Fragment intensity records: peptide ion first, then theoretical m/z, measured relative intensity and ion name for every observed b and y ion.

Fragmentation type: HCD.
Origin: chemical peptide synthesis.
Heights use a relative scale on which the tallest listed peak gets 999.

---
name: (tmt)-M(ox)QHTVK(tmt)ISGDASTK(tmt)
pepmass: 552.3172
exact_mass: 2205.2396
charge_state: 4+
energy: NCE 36
productMz: [239.1653, 282.6814, 321.6652, 372.1890, 376.2757, 377.2056, 400.5706, 421.7232, 438.2652, 455.6098, 467.2759, 477.3234, 486.2831, 505.2642, 524.6254, 548.3044, 564.3555, 568.0015, 577.3151, 600.3522, 635.3926, 642.3231, 656.8942, 682.9111, 700.4102, 732.4453, 743.3708, 750.4195, 782.9692, 786.4344, 807.4410, 821.9530, 851.4986, 865.4690, 894.4730, 1007.5571]
h: [100, 30, 370, 450, 979, 100, 529, 90, 270, 50, 100, 999, 40, 220, 559, 370, 969, 60, 80, 110, 609, 140, 30, 809, 30, 859, 30, 200, 639, 200, 420, 80, 30, 20, 599, 200]
assignment: ["y2 2+", "y3 2+", "b3 2+", "b4 2+", "y1", "b1", "b6 3+", "b5 2+", "b7 3+", "y9 3+", "b8 3+", "y2", "b9 3+", "b2", "b10 3+", "b11 3+", "y3", "y12 3+", "b12 3+", "b6 2+", "y4", "b3", "b7 2+", "y9 2+", "b8 2+", "y10 2+", "b4", "y5", "y11 2+", "b10 2+", "y6", "b11 2+", "y12 2+", "b12 2+", "y7", "y8"]

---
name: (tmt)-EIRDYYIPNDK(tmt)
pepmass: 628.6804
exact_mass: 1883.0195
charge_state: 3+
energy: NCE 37
productMz: [314.7026, 351.7028, 359.2128, 372.2161, 376.2757, 453.7478, 472.2969, 491.3027, 535.2794, 591.8215, 605.3456, 640.3478, 697.3693, 702.3984, 743.4249, 754.8828, 763.4142, 815.4824, 906.4882, 1069.5516, 1141.6091, 1182.6356]
h: [70, 290, 90, 320, 480, 140, 30, 190, 420, 190, 300, 40, 30, 999, 50, 160, 120, 80, 60, 220, 30, 180]
assignment: ["b3 2+", "y4 2+", "b1", "b4 2+", "y1", "b5 2+", "b2", "y2", "b6 2+", "b7 2+", "y3", "b8 2+", "b9 2+", "y4", "b4", "b10 2+", "y10 2+", "y5", "b5", "b6", "y7", "b7"]

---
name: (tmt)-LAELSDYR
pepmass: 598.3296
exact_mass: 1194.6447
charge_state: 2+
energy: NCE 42
productMz: [175.1190, 338.1823, 343.2543, 414.2914, 540.2413, 543.3340, 653.3253, 656.4180, 743.4501, 853.4050, 858.4770]
h: [340, 999, 190, 150, 10, 230, 20, 50, 20, 20, 70]
assignment: ["y1", "y2", "b1", "b2", "y4", "b3", "y5", "b4", "b5", "y7", "b6"]

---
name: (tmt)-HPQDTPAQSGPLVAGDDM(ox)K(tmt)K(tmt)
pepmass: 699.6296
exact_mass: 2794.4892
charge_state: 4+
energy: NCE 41
productMz: [296.6739, 354.1873, 367.2291, 376.2757, 404.7112, 440.7881, 453.2375, 464.2819, 488.7561, 498.3016, 555.8151, 584.3258, 592.3405, 619.8444, 624.8121, 669.3786, 673.3386, 707.3674, 725.9207, 774.4470, 802.9578, 807.4142, 808.4151, 810.4297, 846.4738, 976.5049, 995.5959, 1167.6444, 1238.6815, 1248.6171]
h: [120, 300, 999, 120, 260, 100, 120, 30, 90, 100, 10, 130, 90, 280, 20, 180, 10, 410, 50, 110, 70, 10, 330, 20, 70, 90, 10, 10, 20, 20]
assignment: ["b3 2+", "b4 2+", "b1", "y1", "b5 2+", "y3 2+", "b6 2+", "b2", "b7 2+", "y4 2+", "y5 2+", "y6 2+", "b3", "y7 2+", "b10 2+", "y8 2+", "b11 2+", "b4", "y9 2+", "y10 2+", "y11 2+", "b19 3+", "b5", "y19 3+", "y12 2+", "b7", "y4", "y6", "y7", "b10"]